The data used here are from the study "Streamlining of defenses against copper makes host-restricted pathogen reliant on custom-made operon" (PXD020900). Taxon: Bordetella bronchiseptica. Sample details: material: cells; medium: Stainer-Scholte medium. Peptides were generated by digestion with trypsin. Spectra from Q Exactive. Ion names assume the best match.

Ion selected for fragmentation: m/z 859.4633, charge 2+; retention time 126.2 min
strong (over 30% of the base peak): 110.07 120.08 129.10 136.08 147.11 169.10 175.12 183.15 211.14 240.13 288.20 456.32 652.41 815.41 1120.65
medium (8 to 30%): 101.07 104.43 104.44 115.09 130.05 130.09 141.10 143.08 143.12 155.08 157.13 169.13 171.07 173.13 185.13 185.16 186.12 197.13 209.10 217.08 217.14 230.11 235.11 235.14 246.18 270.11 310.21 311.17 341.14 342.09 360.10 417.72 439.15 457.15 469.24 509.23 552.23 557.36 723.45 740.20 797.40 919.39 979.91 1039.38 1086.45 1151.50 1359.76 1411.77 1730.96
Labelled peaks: 175.12 is y1 +R; 288.20 is y2 +L; 652.41 is y6; 723.45 is y7 +A; 1120.65 is y11; 1359.76 is y14 +PAA; 143.08 is b2 +AA; 230.11 is b3 +S; 341.14 is b4-H2O; 509.23 is b6-H2O; 115.09 is a2; 240.13 is internal PAA; 311.17 is internal AAPA; 469.24 is internal PATQA; 101.07 is Q immonium
Assignment: AASEPAAPATQAPPAVLR [90%]
Modifications: none; Molecular formula: C75H124N22O24; Explained intensity: 31%; Bond coverage: 8 of 17; Protein: PF11906 family protein (L490_4210, A0ABR4RIW5); Taxon: Bordetella bronchiseptica; Measured neutral mass: 1716.912 Da